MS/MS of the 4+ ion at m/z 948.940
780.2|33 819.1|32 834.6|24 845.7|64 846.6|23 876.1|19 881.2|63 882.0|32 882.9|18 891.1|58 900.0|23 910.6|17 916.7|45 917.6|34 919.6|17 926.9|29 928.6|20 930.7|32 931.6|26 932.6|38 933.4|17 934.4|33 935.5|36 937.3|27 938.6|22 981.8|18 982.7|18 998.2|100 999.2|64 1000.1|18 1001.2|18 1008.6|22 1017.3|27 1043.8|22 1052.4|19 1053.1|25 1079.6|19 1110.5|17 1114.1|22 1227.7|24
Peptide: TFDTSDLMNNSLDSGSIYAAMDDQPVVQFAINQGK [0.60]; or another sequence or form [0.40]
Observed mass: 3791.731 Da
Explained peaks: {"b7 or y14++": 780.2, "y16++": 881.2, "b17-H2O++": 891.1, "b17++": 900.0, "y17++": 916.7, "b18++": 981.8, "y18++": 998.2, "b19++": 1017.3, "y23++": 1227.7}

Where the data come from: The study's record names Streptococcus agalactiae FSL S3-026 and Streptococcus dysgalactiae subsp. equisimilis SK1249. For digestion, trypsin was used. MS2 resolution: low (0.5 m/z tolerance).